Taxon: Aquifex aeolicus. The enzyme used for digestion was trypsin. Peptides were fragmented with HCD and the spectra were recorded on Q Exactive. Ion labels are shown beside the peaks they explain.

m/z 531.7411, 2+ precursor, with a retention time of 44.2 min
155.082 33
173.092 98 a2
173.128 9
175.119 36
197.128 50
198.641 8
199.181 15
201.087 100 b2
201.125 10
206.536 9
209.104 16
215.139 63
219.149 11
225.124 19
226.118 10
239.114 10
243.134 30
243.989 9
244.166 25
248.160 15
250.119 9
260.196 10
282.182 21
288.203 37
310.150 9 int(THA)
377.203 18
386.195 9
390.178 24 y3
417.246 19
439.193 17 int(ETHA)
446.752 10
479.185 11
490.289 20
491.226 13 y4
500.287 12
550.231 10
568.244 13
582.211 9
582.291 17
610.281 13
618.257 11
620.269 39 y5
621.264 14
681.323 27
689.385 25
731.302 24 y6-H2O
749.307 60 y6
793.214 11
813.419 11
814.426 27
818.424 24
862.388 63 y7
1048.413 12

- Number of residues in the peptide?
  Residue count: 9.

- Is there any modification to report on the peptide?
  None to report.

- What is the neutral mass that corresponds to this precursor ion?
  1061.468 Da, which is the difference m/z − 1.00728 multiplied by 2.

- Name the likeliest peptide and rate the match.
  AELEETHAY
Confidence: 0.99
Other possibilities: none found